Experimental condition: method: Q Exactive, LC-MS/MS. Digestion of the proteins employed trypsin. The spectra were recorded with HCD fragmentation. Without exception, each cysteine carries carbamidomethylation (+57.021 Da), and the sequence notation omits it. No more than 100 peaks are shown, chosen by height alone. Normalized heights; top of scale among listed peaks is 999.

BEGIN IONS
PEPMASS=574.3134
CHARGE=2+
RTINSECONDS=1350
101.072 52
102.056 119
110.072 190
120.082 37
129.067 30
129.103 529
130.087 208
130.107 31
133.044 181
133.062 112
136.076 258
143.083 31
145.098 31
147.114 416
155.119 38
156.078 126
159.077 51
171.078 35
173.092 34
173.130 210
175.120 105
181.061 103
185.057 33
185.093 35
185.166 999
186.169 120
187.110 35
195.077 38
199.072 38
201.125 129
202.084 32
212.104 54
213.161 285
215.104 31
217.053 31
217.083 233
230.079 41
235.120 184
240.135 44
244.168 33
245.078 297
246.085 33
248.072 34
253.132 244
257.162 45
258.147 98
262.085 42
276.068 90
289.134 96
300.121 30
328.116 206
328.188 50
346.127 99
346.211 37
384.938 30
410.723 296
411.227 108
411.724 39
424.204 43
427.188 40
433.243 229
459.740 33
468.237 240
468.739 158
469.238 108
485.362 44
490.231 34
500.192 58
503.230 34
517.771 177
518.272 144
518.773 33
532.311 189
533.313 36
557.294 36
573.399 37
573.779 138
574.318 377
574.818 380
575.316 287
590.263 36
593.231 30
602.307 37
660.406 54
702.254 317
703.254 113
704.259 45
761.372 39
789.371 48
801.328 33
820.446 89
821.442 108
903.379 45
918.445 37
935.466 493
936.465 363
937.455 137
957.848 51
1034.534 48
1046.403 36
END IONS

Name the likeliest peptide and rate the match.
1. LVDCKVSAQK (prob. 99%)

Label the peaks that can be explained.
y1 (147.11), y3 (346.21), y4 (433.24), y5 (532.31), y6 (660.41), y7 (820.45), y7++ (410.72), y8 (935.47), y8++ (468.24), y9 (1034.53), y9++ (517.77), b2 (213.16), b3 (328.19), y1-H2O (129.10), y1-NH3 (130.09), y2-H2O (257.16), y2-NH3 (258.15), y8-NH3 (918.45), a2 (185.17), internal VDCK (503.23), imm(Q) (101.07), imm(C(cam)) (133.04), y1-H2O isotope (130.11), a2 isotope (186.17), y7++ isotope (411.23), y7++ 2nd isotope (411.72), y8++ isotope (468.74), y8++ 2nd isotope (469.24), y9++ isotope (518.27), y9++ 2nd isotope (518.77), y5 isotope (533.31), y8 isotope (936.47)
Looks chimeric with: DETVSDCSPH (2+, m/z 573.73): y1 (156.08), b2 (245.08), y2 (253.13), b3 (346.13), y4 (500.19), y6 (702.25), y7 (801.33)